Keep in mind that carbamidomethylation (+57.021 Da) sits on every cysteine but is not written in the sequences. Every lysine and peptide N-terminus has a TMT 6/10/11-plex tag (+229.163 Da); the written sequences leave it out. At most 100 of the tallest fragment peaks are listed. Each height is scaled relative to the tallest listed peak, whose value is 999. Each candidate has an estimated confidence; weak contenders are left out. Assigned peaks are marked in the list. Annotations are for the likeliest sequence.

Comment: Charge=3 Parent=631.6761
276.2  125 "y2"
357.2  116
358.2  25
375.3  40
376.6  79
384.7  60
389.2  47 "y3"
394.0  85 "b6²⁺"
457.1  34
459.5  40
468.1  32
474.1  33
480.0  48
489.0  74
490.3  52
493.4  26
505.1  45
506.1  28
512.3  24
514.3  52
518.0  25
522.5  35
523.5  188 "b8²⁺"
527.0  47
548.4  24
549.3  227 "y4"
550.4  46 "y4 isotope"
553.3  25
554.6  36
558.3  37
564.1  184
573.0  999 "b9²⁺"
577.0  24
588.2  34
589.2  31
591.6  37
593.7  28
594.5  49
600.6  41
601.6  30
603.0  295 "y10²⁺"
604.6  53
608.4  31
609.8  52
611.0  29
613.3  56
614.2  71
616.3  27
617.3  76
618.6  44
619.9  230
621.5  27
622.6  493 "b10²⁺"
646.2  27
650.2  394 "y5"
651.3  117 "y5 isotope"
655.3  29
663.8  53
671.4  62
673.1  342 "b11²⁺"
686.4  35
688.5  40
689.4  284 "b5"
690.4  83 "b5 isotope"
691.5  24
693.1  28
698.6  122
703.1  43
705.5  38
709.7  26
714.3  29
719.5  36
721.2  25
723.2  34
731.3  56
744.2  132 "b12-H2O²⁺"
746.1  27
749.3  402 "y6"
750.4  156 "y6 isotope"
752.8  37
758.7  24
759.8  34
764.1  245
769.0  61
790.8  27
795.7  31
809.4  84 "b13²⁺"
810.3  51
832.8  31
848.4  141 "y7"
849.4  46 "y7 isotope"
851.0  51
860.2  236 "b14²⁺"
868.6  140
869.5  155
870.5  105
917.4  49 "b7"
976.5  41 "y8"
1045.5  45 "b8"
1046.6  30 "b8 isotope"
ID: LTGSTPMQVVTCLTR - 99%
Elemental formula: C77[13C]4H142N21[15N]O25S2
Precursor mass error: +0.1 ppm
Matched intensity: 56%
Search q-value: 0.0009
Neutral mass: 1892.006 Da

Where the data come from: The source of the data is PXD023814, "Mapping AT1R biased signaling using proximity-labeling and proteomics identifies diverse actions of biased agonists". Species: Homo sapiens. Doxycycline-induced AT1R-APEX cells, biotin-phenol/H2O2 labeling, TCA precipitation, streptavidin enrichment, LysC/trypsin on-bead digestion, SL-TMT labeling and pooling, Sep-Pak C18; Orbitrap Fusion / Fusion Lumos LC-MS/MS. The sample: material: cells (streptavidin-enriched proximity-labeled proteins); genotype: doxycycline-inducible AT1R-APEX overexpression; extract: biotin-streptavidin enrichment; method: TMT multiplexed labeling, Orbitrap. Proteins were cut into peptides with trypsin. For these spectra the fragmentation method was CID. The fragment scans are low resolution (about ±0.5 m/z).